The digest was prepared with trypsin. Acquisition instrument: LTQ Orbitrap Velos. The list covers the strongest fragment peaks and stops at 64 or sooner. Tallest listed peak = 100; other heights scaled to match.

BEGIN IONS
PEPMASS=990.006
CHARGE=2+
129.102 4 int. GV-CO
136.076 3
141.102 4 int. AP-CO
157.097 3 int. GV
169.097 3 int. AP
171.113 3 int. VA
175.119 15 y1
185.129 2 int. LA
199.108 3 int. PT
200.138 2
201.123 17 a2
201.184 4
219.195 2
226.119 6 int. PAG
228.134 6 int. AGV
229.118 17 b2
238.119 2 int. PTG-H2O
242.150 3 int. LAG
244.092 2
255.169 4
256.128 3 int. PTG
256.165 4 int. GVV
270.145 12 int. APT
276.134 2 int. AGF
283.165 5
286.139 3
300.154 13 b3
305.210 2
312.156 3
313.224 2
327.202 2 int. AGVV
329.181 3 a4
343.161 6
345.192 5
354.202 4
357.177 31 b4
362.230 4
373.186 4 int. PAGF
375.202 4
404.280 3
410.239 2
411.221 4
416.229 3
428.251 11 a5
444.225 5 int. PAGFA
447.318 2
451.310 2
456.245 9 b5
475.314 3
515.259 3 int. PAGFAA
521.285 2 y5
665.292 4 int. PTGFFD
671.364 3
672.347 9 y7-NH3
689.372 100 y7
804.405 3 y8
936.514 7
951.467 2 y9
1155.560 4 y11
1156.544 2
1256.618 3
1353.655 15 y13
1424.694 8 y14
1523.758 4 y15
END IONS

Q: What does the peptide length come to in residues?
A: Residues: 20.

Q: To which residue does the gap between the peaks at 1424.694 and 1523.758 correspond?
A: For a gap of 99.064, the match is valine (V), with residue mass 99.068.

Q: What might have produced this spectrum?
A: DLAGVVAPTGFFDPAGFAAR - 99%